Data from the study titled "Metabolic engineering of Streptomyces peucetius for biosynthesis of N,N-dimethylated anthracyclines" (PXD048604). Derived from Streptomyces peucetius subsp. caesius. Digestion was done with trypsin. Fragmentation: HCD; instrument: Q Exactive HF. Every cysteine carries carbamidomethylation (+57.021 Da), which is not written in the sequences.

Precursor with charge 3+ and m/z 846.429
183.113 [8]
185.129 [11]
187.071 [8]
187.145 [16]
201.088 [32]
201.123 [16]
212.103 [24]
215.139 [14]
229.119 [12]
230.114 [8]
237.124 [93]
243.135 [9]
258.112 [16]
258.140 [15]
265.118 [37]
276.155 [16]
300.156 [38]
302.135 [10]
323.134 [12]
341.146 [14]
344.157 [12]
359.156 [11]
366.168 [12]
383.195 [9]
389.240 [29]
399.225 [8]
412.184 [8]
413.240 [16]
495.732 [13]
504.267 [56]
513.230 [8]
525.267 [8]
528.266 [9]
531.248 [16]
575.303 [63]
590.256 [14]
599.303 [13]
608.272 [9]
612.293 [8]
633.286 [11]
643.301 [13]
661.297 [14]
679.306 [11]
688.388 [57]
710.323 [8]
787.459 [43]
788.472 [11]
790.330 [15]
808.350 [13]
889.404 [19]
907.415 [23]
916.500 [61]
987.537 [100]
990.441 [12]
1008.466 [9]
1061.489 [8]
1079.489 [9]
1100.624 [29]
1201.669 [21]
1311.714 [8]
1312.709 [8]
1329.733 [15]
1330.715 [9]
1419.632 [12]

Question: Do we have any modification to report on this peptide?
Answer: No modification to report.

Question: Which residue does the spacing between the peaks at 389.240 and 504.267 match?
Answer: The gap comes to 115.027. The residue that fits is aspartate (D), residue mass 115.027.

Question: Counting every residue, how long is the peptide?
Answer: 25 amino acid residues.

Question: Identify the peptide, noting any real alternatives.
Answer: TYTGGQAEVTAEGATLAEVIADLEK
Reliability: 99%
Other possibilities: n/a

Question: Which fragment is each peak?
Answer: y2 (276.155), y3 (389.240), y4 (504.267), y5 (575.303), y6 (688.388), y7 (787.459), y8 (916.500), y9 (987.537), y10 (1100.624), y11 (1201.669), y13 (1329.733), b2 (265.118), b3 (366.168), b6 (608.272), b7 (679.306), b8 (808.350), b9 (907.415), b10 (1008.466), y13-H2O (1311.714), y13-NH3 (1312.709), b6-H2O (590.256), b7-H2O (661.297), b8-H2O (790.330), b9-H2O (889.404), b11-H2O (1061.489), b15-H2O (1419.632), a2 (237.124), internal VT-H2O (183.113), internal LA (185.129), internal EG (187.071), internal TL-CO (187.145), internal AE (201.088), internal VT (201.123), internal GAT-H2O (212.103), internal TL (215.139), internal EV (229.119), internal GAT (230.114), internal LE (243.135), internal AEV (300.156), internal TAE (302.135), internal TGGQ (344.157), internal TAEG (359.156), internal VIAD (399.225), internal LAEV (413.240)

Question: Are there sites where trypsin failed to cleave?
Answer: Missed sites: 0.

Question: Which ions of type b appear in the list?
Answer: b2, b3, b6, b7, b8, b9 and b10.

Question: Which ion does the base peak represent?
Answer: The ion y9 accounts for m/z 987.537: the last 9 residues (AEVIADLEK), charge 1+.